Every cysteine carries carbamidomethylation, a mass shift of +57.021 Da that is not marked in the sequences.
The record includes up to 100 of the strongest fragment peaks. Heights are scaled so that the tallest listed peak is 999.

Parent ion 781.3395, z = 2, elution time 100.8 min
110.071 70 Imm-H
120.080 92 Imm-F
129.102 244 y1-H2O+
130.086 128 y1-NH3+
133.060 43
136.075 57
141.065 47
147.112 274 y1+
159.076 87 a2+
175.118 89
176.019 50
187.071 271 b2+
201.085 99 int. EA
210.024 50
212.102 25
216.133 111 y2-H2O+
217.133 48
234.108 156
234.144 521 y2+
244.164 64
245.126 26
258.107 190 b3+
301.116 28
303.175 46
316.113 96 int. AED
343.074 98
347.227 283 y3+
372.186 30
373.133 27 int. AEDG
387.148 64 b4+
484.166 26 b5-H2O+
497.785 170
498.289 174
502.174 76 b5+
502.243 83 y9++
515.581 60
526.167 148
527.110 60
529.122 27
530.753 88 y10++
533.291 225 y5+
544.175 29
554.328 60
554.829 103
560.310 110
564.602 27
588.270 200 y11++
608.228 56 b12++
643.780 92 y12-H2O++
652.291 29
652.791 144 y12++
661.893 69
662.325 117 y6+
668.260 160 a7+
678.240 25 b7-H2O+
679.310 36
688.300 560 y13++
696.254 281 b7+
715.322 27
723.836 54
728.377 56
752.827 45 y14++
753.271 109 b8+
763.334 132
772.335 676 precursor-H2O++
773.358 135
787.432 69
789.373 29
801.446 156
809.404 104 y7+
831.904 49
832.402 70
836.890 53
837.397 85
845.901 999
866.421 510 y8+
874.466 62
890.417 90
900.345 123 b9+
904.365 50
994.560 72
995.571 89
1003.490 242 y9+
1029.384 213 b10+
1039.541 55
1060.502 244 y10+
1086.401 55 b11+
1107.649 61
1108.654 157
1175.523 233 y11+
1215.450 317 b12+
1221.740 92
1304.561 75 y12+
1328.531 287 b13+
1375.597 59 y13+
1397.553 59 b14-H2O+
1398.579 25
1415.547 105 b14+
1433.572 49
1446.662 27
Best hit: GEAEDGHGFEGELSK [confident]
Modifications: none
Chemical formula: C65H96N18O27
Error: -3.1 ppm
Matched intensity: 63%

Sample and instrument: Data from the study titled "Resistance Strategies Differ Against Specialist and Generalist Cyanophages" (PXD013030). The protein sample was treated with trypsin for digestion. MS/MS on Q Exactive, fragmentation by HCD.